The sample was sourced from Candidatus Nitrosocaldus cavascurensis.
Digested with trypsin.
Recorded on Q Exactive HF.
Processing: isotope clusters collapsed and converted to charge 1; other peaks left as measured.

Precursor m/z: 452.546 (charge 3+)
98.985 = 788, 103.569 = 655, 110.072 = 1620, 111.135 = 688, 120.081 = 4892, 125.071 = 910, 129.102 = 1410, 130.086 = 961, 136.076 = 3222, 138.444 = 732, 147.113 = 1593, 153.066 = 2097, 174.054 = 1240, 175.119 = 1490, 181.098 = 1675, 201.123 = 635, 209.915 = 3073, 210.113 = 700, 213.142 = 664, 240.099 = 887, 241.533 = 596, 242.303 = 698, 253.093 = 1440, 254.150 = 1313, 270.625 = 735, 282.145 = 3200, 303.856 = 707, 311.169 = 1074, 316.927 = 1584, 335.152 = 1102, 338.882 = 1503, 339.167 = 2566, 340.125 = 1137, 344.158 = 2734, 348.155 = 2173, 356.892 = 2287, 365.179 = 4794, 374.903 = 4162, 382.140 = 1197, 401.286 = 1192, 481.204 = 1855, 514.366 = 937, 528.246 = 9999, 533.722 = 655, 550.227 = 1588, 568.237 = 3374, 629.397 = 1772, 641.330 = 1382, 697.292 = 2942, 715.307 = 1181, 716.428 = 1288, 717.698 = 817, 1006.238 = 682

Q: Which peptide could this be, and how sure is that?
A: DIHDSFIYW(diox)K, fairly high, 90%

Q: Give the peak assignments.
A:
  147.11 y1
  365.18 y2
  528.25 y3
  641.33 y4
  481.20 b4
  568.24 b5
  715.31 b6
  129.10 y1-H2O
  130.09 y1-NH3
  348.16 y2-NH3
  550.23 b5-H2O
  697.29 b6-H2O
  201.12 a2
  253.09 int. HD
  340.13 int. HDS
  382.14 int. YW(diox)
  110.07 imm H
  120.08 imm F
  136.08 imm Y

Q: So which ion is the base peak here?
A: m/z 528.246 is y3: the last 3 residues (YWK), charge 1+.

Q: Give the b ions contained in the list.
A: b4, b5 and b6.

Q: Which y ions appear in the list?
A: y1, y2, y3 and y4.

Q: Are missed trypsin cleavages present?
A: Missed cleavages: none.